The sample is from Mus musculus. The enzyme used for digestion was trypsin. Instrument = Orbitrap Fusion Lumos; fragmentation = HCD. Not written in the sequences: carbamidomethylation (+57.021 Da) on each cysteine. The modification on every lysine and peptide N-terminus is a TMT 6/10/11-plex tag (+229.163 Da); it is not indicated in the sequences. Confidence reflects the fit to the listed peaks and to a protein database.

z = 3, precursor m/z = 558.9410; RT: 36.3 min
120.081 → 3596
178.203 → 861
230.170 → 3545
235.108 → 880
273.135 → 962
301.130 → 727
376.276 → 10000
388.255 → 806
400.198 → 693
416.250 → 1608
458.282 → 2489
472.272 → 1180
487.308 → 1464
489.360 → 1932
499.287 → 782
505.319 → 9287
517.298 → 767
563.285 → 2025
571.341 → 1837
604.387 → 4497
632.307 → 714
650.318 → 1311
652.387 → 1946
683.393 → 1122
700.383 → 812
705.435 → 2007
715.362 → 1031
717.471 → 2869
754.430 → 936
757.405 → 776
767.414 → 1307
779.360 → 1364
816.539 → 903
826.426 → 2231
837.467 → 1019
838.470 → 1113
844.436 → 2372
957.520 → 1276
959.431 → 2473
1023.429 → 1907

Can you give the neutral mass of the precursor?
From (m/z − 1.00728) × 3 we get 1673.801 Da.

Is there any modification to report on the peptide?
Yes, the peptide carries oxidation on M2.

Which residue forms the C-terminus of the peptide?
K, lysine.

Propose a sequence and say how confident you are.
WM[Oxidation]SEEDFEK
Estimated confidence: 99%

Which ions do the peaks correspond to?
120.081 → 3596 immonium F
178.203 → 861 n/a
230.170 → 3545 intact tag
235.108 → 880 n/a
273.135 → 962 n/a
301.130 → 727 n/a
376.276 → 10000 y1+
388.255 → 806 a1+
400.198 → 693 n/a
416.250 → 1608 b1+
458.282 → 2489 n/a
472.272 → 1180 n/a
487.308 → 1464 y2-H2O+
489.360 → 1932 n/a
499.287 → 782 b2-CH4SO+
505.319 → 9287 y2+
517.298 → 767 n/a
563.285 → 2025 b2+
571.341 → 1837 n/a
604.387 → 4497 n/a
632.307 → 714 b3-H2O+
650.318 → 1311 b3+
652.387 → 1946 y3+
683.393 → 1122 n/a
700.383 → 812 n/a
705.435 → 2007 n/a
715.362 → 1031 b4-CH4SO+
717.471 → 2869 n/a
754.430 → 936 n/a
757.405 → 776 n/a
767.414 → 1307 y4+
779.360 → 1364 b4+
816.539 → 903 n/a
826.426 → 2231 n/a
837.467 → 1019 n/a
838.470 → 1113 n/a
844.436 → 2372 n/a
957.520 → 1276 n/a
959.431 → 2473 b6-CH4SO+
1023.429 → 1907 b6+

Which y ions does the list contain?
y1, y2, y3 and y4.

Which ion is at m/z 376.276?
The peak at m/z 376.276 comes from y1+, that is, the last residue (K), charge 1+.